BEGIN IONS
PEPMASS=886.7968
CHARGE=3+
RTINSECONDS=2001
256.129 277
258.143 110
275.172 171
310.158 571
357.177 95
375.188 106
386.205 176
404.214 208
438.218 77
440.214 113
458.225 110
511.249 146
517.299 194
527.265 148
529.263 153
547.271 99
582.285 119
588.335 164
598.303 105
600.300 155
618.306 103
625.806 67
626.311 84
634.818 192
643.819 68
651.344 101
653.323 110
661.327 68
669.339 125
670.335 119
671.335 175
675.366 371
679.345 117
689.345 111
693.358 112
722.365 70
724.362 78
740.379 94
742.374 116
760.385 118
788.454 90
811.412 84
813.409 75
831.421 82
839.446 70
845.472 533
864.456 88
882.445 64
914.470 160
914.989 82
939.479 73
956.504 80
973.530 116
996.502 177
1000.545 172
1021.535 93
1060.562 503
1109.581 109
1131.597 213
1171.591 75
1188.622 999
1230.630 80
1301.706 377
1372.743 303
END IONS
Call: TTATTAAAAATK[+226.0776]ALGASQGLSALEQK, probability 0.90
Mods: biotinylation on K12
Molecular formula: C112H192N32O40S
Theoretical neutral mass: 2657.3694 Da
Bond coverage: 19 of 25
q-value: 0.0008
Species: Myxococcus xanthus
Ion assignments: b3-H2O+ (256.129), y2-NH3+ (258.143), y2+ (275.172), b4-H2O+ (357.177), b4+ (375.188), y3-H2O+ (386.205), y3+ (404.214), b5-H2O+ (458.225), y4+ (517.299), int(ATK[+226.0776]) (527.265), b6-H2O+ (529.263), b6+ (547.271), y5+ (588.335), int(AATK[+226.0776]) (598.303), b7-H2O+ (600.300), b7+ (618.306), b12-H2O++ (634.818), b12++ (643.819), b13-H2O++ (670.335), b8-H2O+ (671.335), y6+ (675.366), b13++ (679.345), b8+ (689.345), b9-H2O+ (742.374), b9+ (760.385), y7+ (788.454), b10-H2O+ (813.409), b10+ (831.421), y8+ (845.472), y9-NH3+ (956.504), y9+ (973.530), y10+ (1060.562), y11+ (1131.597), y12-NH3+ (1171.591), y12+ (1188.622), y13+ (1301.706), y14+ (1372.743)

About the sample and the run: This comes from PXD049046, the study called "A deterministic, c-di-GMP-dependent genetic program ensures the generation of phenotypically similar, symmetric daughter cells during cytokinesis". The sample under study is from Myxococcus xanthus. Conditions of this sample: material: cells; treatment: biotin 100 µM and cephalexin 35 µg/ml; time: 4 h; medium: 1% CTT liquid medium; extract: streptavidin enrichment of biotinylated proteins, on-bead tryptic digest. Protease for the digest: trypsin. The fragmentation method was HCD, and the measurements were made on Orbitrap Exploris 480.